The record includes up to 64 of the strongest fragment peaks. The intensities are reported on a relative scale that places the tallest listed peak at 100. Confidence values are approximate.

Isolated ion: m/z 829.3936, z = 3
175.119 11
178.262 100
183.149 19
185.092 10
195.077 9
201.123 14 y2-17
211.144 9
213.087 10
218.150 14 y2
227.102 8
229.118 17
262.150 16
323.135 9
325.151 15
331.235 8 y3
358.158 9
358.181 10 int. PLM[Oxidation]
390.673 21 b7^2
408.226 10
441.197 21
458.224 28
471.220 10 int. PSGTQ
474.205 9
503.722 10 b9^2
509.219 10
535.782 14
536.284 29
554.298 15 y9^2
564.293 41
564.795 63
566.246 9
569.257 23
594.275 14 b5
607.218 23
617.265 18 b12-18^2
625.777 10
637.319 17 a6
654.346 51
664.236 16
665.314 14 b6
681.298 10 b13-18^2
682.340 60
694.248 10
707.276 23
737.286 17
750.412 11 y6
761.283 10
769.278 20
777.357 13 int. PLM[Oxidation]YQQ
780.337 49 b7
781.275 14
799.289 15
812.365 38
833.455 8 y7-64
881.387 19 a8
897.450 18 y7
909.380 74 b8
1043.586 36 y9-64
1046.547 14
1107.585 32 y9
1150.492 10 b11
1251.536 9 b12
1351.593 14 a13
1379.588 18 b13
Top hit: RGHNEADEPSGTQPLM[Oxidation]YQQIAK
Confidence: very high
Runners-up: none found
PTMs: oxidation on M16
Elemental formula: C104H164N32O37S
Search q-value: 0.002
Precursor neutral mass: 2485.159 Da

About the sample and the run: The proteins had been digested by trypsin. The fragmentation method was HCD, and the measurements were made on Orbitrap Fusion Lumos.